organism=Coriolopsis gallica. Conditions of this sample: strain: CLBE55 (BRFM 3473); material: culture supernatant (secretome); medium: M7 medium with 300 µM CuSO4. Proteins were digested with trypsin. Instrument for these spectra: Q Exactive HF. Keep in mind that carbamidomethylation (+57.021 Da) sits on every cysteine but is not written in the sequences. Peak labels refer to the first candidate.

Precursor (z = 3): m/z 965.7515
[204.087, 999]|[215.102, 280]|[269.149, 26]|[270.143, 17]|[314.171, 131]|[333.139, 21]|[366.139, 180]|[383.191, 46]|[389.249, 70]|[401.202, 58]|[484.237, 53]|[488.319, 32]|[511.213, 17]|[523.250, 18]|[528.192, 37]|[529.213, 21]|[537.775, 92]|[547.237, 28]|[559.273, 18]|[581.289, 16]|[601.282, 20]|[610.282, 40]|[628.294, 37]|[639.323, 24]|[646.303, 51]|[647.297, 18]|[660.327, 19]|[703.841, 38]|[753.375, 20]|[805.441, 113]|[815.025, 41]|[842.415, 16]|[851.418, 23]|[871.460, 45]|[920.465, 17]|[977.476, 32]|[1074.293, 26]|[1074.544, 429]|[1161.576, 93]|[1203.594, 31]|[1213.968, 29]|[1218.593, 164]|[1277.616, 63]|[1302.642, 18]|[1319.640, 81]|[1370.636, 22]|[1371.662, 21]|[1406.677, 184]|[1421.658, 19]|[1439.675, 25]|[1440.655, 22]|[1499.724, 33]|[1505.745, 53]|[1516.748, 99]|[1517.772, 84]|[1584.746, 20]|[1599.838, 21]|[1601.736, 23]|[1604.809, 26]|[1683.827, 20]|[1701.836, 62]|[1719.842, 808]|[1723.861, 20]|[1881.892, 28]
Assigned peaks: 204.087 = HexNAc, 1719.842 = Y1+, 215.102 = b2+, 366.139 = HexHexNAc, 314.171 = b3+, 1516.748 = Y0+, 1517.772 = Y0+ iso1, 389.249 = y3+, 401.202 = b4+, 484.237 = b5-H2O+, 646.303 = b7+, 383.191 = b4-H2O+, 871.460 = y8+, 528.192 = Hex2HexNAc, 628.294 = b7-H2O+, 488.319 = y4+, 1203.594 = y12+, 333.139 = internal STGS, 647.297 = b7+ iso1, 559.273 = b6+
ID: DVVSTGSPGDN[+1378.4757]VTIR
Confidence: 0.90
Lower-ranked matches: none
PTMs: an N-glycan of composition HexNAc2Hex6 on N11; Theoretical neutral mass: 2894.2286 Da; Precursor mass error: +1.4 ppm; Intensity explained: 59%; Bonds covered: 7 of 14; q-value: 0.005; Source protein: laccase (lac1, Q1W6B1); Protein positions: 444-458; Order not fixed by the main ion series: D1-V2, T5-G6, P8-N11, T13-R15